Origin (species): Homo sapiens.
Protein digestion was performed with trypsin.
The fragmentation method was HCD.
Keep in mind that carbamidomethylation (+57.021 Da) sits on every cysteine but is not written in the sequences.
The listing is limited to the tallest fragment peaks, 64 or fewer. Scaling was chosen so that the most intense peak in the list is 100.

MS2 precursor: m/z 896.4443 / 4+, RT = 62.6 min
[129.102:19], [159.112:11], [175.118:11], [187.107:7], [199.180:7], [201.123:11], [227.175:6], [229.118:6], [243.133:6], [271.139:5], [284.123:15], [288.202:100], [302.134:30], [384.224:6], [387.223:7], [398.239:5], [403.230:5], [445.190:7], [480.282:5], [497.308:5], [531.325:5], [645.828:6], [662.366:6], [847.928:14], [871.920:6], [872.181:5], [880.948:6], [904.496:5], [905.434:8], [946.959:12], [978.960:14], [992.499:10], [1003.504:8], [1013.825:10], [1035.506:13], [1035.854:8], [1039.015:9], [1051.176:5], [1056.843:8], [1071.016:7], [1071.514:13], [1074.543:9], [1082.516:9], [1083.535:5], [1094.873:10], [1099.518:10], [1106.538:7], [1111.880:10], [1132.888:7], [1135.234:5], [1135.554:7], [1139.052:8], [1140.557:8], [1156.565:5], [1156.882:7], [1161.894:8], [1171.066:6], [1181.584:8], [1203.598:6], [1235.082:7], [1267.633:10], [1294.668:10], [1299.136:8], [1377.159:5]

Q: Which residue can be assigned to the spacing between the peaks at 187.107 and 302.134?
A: The gap is 115.027, which matches aspartate (D), residue mass 115.027.

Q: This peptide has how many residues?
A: The peptide has 30 residues.

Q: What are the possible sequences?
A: VSDLENEAKKQEAAIM[+15.9949]DYNRDIEEIMKDIR (0.99)

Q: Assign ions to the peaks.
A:
* 159.112 = a2
* 175.118 = y1
* 187.107 = b2
* 201.123 = int(DL-CO)
* 229.118 = int(DL)
* 243.133 = int(LE)
* 284.123 = b3-H2O
* 288.202 = y2
* 302.134 = b3
* 403.230 = y3
* 445.190 = int(SDLE)
* 531.325 = y4
* 662.366 = y5
* 847.928 = y13^2
* 904.496 = y7
* 905.434 = y14^2
* 946.959 = y15-CH4SO^2
* 978.960 = y15^2
* 1003.504 = y16-CH4SO^2
* 1013.825 = y25^3
* 1035.506 = y16^2
* 1039.015 = y17-CH4SO^2
* 1056.843 = y26^3
* 1071.016 = y17^2
* 1071.514 = y17^2 M+1
* 1074.543 = y18-CH4SO^2
* 1106.538 = y18^2
* 1132.888 = y28^3
* 1161.894 = y29^3
* 1171.066 = y19^2
* 1235.082 = y20^2
* 1299.136 = y21^2

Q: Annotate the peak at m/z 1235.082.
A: The signal at m/z 1235.082 is annotated y20^2: the last 20 residues (QEAAIMDYNRDIEEIMKDIR), charge 2+.

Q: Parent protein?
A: Laminin subunit gamma-1 (LAMC1, P11047), residues 1558 to 1587.

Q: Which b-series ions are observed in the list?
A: b2 and b3.

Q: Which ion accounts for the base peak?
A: The signal at m/z 288.202 is annotated y2: the last 2 residues (IR), charge 1+.